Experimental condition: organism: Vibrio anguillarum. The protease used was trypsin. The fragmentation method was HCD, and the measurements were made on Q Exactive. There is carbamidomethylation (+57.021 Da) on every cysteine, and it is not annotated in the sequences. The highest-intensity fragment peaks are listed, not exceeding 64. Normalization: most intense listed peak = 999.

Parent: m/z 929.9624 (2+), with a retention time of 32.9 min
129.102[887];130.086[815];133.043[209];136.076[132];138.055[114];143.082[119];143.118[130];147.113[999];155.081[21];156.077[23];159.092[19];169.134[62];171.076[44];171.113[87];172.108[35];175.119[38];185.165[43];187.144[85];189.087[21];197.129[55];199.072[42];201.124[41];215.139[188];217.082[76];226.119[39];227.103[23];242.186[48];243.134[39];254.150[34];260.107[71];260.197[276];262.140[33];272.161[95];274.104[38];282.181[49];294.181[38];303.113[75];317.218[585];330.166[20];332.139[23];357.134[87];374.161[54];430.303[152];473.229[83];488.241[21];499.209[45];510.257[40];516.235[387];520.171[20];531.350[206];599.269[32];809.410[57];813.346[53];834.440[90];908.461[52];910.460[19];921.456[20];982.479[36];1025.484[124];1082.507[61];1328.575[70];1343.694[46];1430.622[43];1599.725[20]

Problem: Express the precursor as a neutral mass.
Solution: 1857.910 Da; that is (m/z − 1.00728) times 2.

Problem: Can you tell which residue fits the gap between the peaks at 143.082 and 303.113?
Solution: A difference of 160.031 is observed; it matches cysteine (C) with carbamidomethylation, residue mass 160.031.

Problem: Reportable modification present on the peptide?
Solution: Yes. Modification list: carbamylation on the N-terminus.

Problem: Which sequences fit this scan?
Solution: (carb)-VCGRPPVTDGMDTLGLK (90%)

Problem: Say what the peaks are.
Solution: y1 (147.11), y2 (260.20), y3 (317.22), y4 (430.30), y5 (531.35), y8 (834.44), y13 (1343.69), b1 (143.08), b2 (303.11), b4 (516.24), b7 (809.41), b8 (910.46), b9 (1025.48), b10 (1082.51), b12 (1328.58), b15 (1599.73), y1-H2O (129.10), y1-NH3 (130.09), y2-H2O (242.19), b4-NH3 (499.21), a3 (332.14), a4 (488.24), prec-NH3++ (921.46), int. LG-CO (143.12), int. PV-CO (169.13), int. LG (171.11), int. TL-CO (187.14), int. TD-CO (189.09), int. PV (197.13), int. TD-H2O (199.07), int. VT (201.12), int. TL (215.14), int. TD (217.08), int. TLG-H2O (254.15), int. TLG (272.16), int. TDG (274.10), int. PPV (294.18), int. DTL (330.17), int. CGR (374.16), int. PPVTD (510.26), imm C(cam) (133.04)

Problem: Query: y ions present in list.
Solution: y1, y2, y3, y4, y5, y8 and y13.

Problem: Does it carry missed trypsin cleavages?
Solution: None.

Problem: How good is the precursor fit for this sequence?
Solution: Using the theoretical m/z of 929.9611, one obtains an error of +1.4 ppm.